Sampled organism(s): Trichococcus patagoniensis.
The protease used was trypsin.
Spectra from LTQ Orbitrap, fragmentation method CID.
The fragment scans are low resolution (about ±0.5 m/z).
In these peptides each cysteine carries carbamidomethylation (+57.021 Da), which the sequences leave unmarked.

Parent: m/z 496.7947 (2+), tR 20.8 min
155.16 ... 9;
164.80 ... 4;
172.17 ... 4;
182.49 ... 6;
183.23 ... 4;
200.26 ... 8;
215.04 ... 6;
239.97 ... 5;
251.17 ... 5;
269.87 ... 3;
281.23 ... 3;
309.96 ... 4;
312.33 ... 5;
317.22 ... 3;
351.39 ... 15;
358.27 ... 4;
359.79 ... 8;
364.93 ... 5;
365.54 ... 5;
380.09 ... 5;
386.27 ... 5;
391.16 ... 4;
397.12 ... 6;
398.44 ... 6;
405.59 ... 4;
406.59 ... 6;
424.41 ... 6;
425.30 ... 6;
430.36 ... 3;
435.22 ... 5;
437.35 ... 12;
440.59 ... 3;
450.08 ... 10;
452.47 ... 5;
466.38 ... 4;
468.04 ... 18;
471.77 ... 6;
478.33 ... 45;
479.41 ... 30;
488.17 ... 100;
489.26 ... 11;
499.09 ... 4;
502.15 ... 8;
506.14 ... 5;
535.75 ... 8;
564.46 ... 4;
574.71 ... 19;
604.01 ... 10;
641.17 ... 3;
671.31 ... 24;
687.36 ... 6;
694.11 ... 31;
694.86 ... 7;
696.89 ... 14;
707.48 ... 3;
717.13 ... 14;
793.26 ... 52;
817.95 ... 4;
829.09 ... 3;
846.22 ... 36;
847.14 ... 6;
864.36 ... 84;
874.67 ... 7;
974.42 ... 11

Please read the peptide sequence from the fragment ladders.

The neutral mass of the precursor (m/z 496.7947, 2+) is 991.575 Da.

y series (read from the C-terminus; start 19.018, water plus a proton):
y? 694.11: +675.09 = a gap of unknown composition
y? 793.26: +99.15 = V
y? 864.36: +71.10 = A
From the end of the y ladder to the whole peptide (MH+): 128.22 = K/Q

b ions, from the N-terminus, starting at a proton (1.007):
b? 604.01: +603.00 = a gap of unknown composition
b? 717.13: +113.12 = L/I
b? 846.22: +129.09 = E
Remaining mass between the last b ion and MH+ - H2O: 128.35 = K/Q

Given the precursor mass, the b ion at 604.01 and the y ion at 694.11 break bonds that are 304.53 apart: a gap of unknown composition

Reading, N- to C-terminus: (K/Q)AV(304.53 Da)LE(K/Q) (unresolved stretches are given as masses). Mass does not tell L from I, so L stands for either.

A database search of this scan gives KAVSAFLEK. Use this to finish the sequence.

304.53 Da is SAF, whose residues add up to 305.138.
Whole peptide: calculated 991.570 Da, measured 991.575.

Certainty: confident
Annotation: b6 at 604.01; y6 at 694.11; b7 at 717.13; y7 at 793.26; b8 at 846.22; b8 isotope at 847.14; y8 at 864.36